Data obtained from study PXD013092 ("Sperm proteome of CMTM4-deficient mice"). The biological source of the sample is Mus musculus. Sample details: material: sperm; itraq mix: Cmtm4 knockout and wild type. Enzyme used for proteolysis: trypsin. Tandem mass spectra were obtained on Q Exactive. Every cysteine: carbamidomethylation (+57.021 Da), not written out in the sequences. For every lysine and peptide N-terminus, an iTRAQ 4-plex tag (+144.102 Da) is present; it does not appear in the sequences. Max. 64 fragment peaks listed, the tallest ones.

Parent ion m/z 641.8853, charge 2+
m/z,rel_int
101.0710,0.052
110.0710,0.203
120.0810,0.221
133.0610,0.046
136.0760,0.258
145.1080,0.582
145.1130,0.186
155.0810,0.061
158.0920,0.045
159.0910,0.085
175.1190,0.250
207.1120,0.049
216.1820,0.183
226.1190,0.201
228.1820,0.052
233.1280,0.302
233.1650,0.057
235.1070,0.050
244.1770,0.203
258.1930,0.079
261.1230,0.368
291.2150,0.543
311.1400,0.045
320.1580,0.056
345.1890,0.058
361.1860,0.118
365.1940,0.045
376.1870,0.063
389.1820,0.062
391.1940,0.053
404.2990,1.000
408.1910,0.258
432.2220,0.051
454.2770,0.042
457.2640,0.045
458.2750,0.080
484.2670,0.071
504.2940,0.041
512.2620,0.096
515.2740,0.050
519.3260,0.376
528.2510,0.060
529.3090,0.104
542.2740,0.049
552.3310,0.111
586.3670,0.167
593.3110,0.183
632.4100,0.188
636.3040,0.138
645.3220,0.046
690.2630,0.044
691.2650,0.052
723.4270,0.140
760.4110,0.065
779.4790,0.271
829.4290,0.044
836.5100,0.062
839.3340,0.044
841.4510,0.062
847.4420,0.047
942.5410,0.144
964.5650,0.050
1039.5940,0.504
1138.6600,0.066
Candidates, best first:
  VPYFIDLK (0.99)
Modified residues: only the fixed ones
Matched intensity: 61%
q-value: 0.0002
From protein: Lysophosphatidylserine lipase ABHD12 (Abhd12, Q99LR1)
Taxon: Mus musculus
Residues the ladder does not order: none
Identified fragments: 404.2990 -> y2, 145.1080 -> tag ion, 291.2150 -> y1, 1039.5940 -> y7, 519.3260 -> y3, 261.1230 -> internal-PY, 233.1280 -> internal-PY-28, 779.4790 -> y5, 408.1910 -> internal-PYF, 136.0760 -> imm Y, 120.0810 -> imm F, 244.1770 -> b1, 632.4100 -> y4, 216.1820 -> a1, 942.5410 -> y6, 636.3040 -> internal-PYFID, 376.1870 -> internal-FID, 311.1400 -> internal-YF, 504.2940 -> b3